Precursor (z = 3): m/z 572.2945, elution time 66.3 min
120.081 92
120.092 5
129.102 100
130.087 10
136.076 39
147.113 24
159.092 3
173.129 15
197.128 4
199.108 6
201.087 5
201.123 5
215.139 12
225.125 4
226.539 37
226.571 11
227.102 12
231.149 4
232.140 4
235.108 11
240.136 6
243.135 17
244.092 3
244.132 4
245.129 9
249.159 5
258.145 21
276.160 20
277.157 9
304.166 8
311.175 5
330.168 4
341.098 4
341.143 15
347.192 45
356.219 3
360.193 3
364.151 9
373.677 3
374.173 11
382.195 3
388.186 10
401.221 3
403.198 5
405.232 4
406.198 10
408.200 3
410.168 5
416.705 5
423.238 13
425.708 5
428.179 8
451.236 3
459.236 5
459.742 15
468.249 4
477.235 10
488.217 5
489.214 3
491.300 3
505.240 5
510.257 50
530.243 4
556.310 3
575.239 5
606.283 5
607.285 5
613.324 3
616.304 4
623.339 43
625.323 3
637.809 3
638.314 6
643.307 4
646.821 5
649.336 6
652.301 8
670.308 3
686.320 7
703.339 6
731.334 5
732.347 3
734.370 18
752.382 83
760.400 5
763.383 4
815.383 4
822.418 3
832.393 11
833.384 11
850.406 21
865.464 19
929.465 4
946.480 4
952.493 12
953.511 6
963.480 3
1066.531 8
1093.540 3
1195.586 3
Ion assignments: {"y1 +K": 147.113, "y2 +E": 276.160, "y3 +A": 347.192, "y4 +Y": 510.257, "y5 +L": 623.339, "y6 +E": 752.382, "y7 +L": 865.464, "y8 +S": 952.493, "y9 +N": 1066.531, "y10 +E": 1195.586, "y11^2+ +P": 646.821, "b3 +FKF": 423.238, "b5 +PE": 649.336, "b6 +N": 763.383, "b6^2+": 382.195, "b7 +S": 850.406, "b7^2+": 425.708, "b8 +L": 963.480, "y1-H2O": 129.102, "y1-NH3": 130.087, "y2-H2O": 258.145, "y3-NH3": 330.168, "y6-H2O": 734.370, "y11-H2O^2+": 637.809, "y11-NH3^2+": 638.314, "b3-H2O": 405.232, "b6-NH3^2+": 373.677, "b7-H2O": 832.393, "b7-NH3": 833.384, "b7-H2O^2+": 416.705, "b8-NH3": 946.480, "a7": 822.418, "int. SL-CO": 173.129, "int. PE-CO": 199.108, "int. AE": 201.087, "int. SL": 201.123, "int. LE-CO": 215.139, "int. LE-H2O": 225.125, "int. PE": 227.102, "int. YA": 235.108, "int. LE": 243.135, "int. EN": 244.092, "int. FP": 245.129, "int. PEN": 341.143, "int. LEL": 356.219, "int. YAE": 364.151, "int. FPE": 374.173, "int. ELY-H2O": 388.186, "int. ELY": 406.198, "int. PENS": 428.179, "int. ELYA": 477.235, "int. FPEN": 488.217, "int. PENSLE": 670.308, "F immonium": 120.081, "Y immonium": 136.076}
Top hit: FKFPENSLELYAEK (confident)
Chemical formula: C81H119N17O24; Neutral mass: 1713.862 Da; Order not shown by the fragments: F1-F3

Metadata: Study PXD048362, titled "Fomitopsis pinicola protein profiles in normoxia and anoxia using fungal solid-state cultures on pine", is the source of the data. This sample is of Fomitopsis pinicola origin. The proteins were cleaved with trypsin. Run on Orbitrap Exploris 480.